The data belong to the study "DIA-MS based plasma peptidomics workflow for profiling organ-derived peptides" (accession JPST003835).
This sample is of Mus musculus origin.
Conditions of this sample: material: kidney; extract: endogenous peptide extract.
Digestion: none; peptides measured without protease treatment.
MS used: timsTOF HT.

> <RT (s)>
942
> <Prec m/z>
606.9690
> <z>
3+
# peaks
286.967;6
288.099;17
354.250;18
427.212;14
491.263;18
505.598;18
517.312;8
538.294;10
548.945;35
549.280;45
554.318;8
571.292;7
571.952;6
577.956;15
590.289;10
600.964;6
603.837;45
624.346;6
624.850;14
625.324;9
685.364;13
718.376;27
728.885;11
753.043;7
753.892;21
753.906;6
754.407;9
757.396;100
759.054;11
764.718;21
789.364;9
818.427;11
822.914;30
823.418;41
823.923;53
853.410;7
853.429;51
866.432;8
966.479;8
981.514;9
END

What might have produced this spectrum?
SSMGSYPKKPMSSYLR - 0.99

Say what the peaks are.
288.099 -> b3-H2O | 354.250 -> internal-PKK | 427.212 -> y7(2+) | 491.263 -> y8(2+) | 517.312 -> internal-YPKK | 538.294 -> y4 | 548.945 -> y14(3+) | 549.280 -> y14(3+) iso1 | 577.956 -> y15(3+) | 600.964 -> parent-H2O(3+) | 603.837 -> y10(2+) | 625.324 -> y5 | 685.364 -> y11(2+) | 728.885 -> y12(2+) | 757.396 -> y13(2+) | 822.914 -> y14(2+) | 823.418 -> y14(2+) iso1 | 823.923 -> y14(2+) iso2 | 853.429 -> y7 | 866.432 -> y15(2+) | 966.479 -> b9 | 981.514 -> y8